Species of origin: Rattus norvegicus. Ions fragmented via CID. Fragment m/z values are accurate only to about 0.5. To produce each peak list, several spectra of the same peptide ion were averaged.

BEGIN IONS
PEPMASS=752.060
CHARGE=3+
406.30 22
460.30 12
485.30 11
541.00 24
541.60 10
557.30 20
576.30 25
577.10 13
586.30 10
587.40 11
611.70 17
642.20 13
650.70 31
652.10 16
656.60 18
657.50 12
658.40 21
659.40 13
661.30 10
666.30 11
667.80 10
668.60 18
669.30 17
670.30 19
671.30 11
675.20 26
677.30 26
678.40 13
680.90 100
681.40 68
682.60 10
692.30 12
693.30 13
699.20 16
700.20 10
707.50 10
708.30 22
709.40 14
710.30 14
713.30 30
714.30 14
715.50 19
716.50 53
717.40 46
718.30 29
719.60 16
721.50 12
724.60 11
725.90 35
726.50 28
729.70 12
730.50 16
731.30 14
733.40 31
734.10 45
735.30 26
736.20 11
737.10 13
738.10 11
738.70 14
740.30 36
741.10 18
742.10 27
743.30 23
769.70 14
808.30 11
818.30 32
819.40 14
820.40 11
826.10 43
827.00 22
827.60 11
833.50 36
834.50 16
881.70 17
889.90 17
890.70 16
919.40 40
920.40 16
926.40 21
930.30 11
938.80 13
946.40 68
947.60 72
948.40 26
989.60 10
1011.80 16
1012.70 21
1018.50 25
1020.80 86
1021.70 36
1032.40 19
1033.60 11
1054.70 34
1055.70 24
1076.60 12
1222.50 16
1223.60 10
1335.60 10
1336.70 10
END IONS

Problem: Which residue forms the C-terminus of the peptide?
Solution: The residue is lysine (K).

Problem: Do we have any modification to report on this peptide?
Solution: Yes, as follows: carbamidomethylation on C14.

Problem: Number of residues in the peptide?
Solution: It has 20 residues.

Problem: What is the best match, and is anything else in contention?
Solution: {"DVFNQLLIHAALTC[Carbamidomethyl]TSSVHK": "99%"}

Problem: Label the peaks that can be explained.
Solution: y5 557.30 | y6 658.40 | y7 818.30 | y8 919.40 | y9 1032.40 | y12^2+ 656.60 | y13^2+ 713.30 | y14^2+ 769.70 | y15^2+ 826.10 | y16^2+ 889.90 | y18^2+ 1020.80 | y18^3+ 680.90 | b9^2+ 541.00 | b11 1222.50 | b12 1335.60 | b12^2+ 668.60 | b19^2+ 1054.70 | b10^2+ or a5 576.30 | y7 isotope 819.40 | y8 isotope 920.40 | y9 isotope 1033.60 | b11 isotope 1223.60 | b12 isotope 1336.70

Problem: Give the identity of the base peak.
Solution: m/z: 680.90 | Ion: y18^3+ | Description: the last 18 residues (FNQLLIHAALTCTSSVHK), charge 3+

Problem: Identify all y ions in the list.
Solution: y5, y6, y7, y8, y9, y12, y13, y14, y15, y16 and y18.

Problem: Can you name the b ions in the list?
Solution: b9, b11, b12 and b19.

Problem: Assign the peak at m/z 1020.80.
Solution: It is y18^2+ at m/z 1020.80: the last 18 residues (FNQLLIHAALTCTSSVHK), charge 2+.